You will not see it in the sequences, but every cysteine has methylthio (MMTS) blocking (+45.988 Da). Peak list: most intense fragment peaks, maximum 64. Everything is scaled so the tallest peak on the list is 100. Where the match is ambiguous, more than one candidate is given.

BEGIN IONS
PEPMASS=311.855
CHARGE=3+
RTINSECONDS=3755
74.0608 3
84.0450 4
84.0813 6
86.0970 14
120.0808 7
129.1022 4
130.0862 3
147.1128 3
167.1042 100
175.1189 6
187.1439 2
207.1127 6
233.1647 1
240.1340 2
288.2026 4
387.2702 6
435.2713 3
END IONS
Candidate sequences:
- KELQFIR: 0.98
Molecular formula: C43H72N12O11; Bond coverage: 3 of 6; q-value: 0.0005; Organism: Saccharomyces cerevisiae; Residues the ladder does not order: K1-Q4
Explained peaks:
ion	m/z
imm. L/I	86.0970
imm. F	120.0808
y1	175.1189
imm. K-NH3	84.0813
imm. E-H2O	84.0450
y2	288.2026
y3	435.2713
b2-H2O	240.1340

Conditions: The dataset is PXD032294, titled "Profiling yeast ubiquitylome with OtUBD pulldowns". Sampled organism(s): Saccharomyces cerevisiae. Sample details: material: whole cell lysate, affinity pulldown eluate; medium: YPD; time: mid-exponential phase. The digestion used trypsin. Recorded on Q Exactive.